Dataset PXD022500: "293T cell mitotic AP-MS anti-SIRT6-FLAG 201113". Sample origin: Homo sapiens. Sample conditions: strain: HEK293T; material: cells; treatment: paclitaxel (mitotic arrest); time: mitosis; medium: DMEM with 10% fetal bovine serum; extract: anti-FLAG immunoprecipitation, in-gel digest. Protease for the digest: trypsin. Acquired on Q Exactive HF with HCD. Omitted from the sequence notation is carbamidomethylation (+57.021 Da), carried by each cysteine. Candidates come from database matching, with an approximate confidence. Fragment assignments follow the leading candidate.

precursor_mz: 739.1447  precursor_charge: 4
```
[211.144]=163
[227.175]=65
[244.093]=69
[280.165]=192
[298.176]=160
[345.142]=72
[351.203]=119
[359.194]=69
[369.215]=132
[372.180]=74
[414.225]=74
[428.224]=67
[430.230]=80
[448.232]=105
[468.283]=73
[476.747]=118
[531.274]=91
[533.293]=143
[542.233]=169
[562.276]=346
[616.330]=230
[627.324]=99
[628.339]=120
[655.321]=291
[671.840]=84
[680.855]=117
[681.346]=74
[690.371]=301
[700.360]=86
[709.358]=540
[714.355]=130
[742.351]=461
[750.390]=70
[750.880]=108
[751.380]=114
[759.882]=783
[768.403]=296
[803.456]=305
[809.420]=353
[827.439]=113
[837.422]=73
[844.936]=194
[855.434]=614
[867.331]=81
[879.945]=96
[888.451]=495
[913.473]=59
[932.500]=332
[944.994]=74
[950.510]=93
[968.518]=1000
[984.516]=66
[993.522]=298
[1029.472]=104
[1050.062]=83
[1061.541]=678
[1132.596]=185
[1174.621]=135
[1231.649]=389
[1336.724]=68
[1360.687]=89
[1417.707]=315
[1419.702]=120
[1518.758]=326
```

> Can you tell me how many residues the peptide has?
Residues: 26.

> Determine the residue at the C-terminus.
Residue: arginine (R).

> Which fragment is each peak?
{"b8": 968.518, "y13++": 759.882, "y8": 1061.541, "b7": 855.434, "y12++": 709.358, "y16++": 888.451, "b6": 742.351, "y10": 1231.649, "y14++": 809.420, "y4": 562.276, "y7": 932.500, "y13": 1518.758, "y12": 1417.707, "y6": 803.456, "y5": 690.371, "y18++": 993.522, "y10++": 616.330, "y15++": 844.936, "internal-PIS-H2O": 280.165, "b21++": 1132.596, "internal-EFQH": 542.233, "internal-IP": 211.144, "internal-PIS": 298.176, "b9++": 533.293, "y9": 1174.621, "internal-PISA": 369.215, "a6": 714.355, "y13-H2O++ 13C": 751.380, "a7": 827.439, "y13-H2O++": 750.880, "y3": 448.232, "y16-NH3++": 879.945, "b8-H2O": 950.510, "y8++": 531.274, "y11": 1360.687, "y12-H2O++": 700.360, "y11-H2O++": 671.840, "y19++": 1050.062, "y17++": 944.994, "b7-H2O": 837.422, "internal-PISAV": 468.283, "internal-TGEG": 345.142, "internal-SAVT": 359.194, "internal-GEG": 244.093, "b12": 1336.724, "b7++": 428.224, "y18-H2O++": 984.516, "internal-II": 227.175}

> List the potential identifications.
TVEFQHIIPISAVTGEGIEELKNCIR
Certainty: 99%